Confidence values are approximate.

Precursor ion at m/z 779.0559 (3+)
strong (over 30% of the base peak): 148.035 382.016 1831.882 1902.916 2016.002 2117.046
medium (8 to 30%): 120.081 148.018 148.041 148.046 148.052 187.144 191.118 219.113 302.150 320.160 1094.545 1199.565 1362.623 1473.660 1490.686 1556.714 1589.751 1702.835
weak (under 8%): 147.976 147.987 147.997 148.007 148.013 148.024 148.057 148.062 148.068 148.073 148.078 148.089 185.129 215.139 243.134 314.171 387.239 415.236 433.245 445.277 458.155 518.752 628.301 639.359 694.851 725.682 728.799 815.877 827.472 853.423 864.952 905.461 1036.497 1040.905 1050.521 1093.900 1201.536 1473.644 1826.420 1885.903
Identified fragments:
- y(4), 445.277
- y(5) +H[+57.0215], 639.359
- y(7) +EH, 905.461
- y(8) +M, 1036.497
- y(8)^2, 518.752
- y(9) +Y, 1199.565
- y(10) +Y, 1362.623
- y(11) +Q, 1490.686
- y(12) +V, 1589.751
- y(13) +L, 1702.835
- y(14) +E, 1831.882
- y(15) +A, 1902.916
- y(16) +L, 2016.002
- y(17) +T, 2117.046
- y(18)^2 +A, 1094.545
- b(2) +FA, 219.113
- b(3) +T, 320.160
- b(4) +L, 433.245
- y(11)-NH3, 1473.660
- y(15)-NH3, 1885.903
- y(17)-NH3^2, 1050.521
- b(3)-H2O, 302.150
- b(4)-H2O, 415.236
- b(8)-H2O, 827.472
- a(2), 191.118
- int. LA, 185.129
- int. TL-CO, 187.144
- int. TL, 215.139
- int. EL, 243.134
- int. LAE, 314.171
- Imm-F, 120.081
Shortlist:
* FATLAELVQYYMEHH[+57.0215]GQLK (70%)

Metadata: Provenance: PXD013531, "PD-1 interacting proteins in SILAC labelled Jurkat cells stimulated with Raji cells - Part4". Sampled organism(s): Homo sapiens. Experimental condition: strain: Jurkat T cells with heavy-labelled Raji B cells; material: PD-1-OST affinity-purified complexes from cell lysate; extract: Strep-Tactin affinity purification. Proteins were digested with trypsin. What were the spectra measured on? Orbitrap Fusion Lumos. Peaks come from MaxQuant's processed lists, in which most multiply charged fragments are given as 1+.